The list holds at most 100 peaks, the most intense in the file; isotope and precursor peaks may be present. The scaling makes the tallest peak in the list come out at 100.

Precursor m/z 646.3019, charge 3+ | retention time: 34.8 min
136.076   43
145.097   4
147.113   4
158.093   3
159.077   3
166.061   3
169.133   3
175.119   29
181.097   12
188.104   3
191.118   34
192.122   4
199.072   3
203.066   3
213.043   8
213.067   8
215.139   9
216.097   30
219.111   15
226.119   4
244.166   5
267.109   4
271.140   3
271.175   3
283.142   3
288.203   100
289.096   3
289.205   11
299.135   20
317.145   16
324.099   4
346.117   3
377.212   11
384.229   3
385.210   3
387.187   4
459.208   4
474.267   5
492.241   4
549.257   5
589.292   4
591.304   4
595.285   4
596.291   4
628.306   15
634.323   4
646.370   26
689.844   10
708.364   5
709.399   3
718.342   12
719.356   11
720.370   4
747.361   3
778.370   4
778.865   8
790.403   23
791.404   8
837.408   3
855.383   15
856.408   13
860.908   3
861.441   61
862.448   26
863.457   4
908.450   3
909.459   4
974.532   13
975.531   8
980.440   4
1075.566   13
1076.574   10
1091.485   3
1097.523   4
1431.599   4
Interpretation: AFYC(+57.02)QGINKHEDADIR (confidence 99%)
Mods: carbamidomethylation on C4
Monoisotopic mass: 1935.8897 Da
Mass error: -3.0 ppm
Share of listed intensity explained: 42%
Cleavages seen: 11 of 15
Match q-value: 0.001
Order taken from the database: A1-F2, C4-Q5, G6-I7, A13-D14
Ion assignments: immonium Y (136.076); y1-NH3 (158.093); y1 (175.119); a2 (191.118); a2 isotope (192.122); b2 (219.111); internal-HE (267.109); y2-NH3 (271.175); y2 (288.203); internal-C(+57.02)Q (289.096); y2 isotope (289.205); internal-YC(+57.02) (324.099); internal-C(+57.02)QG (346.117); y4 (474.267); y8^2+ (492.241); y5 (589.292); y11^2+ (634.323); y12-NH3^2+ (689.844); y6 (718.342); y13^2+ (778.370); y13^2+ isotope (778.865); y7 (855.383); y9 (1097.523)

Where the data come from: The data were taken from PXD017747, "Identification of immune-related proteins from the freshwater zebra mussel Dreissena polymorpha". The analysed material came from Dreissena polymorpha. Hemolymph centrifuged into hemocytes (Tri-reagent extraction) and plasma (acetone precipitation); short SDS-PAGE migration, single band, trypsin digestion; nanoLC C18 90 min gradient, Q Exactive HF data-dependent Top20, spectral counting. Digestion was done with trypsin. Measured on Q Exactive HF.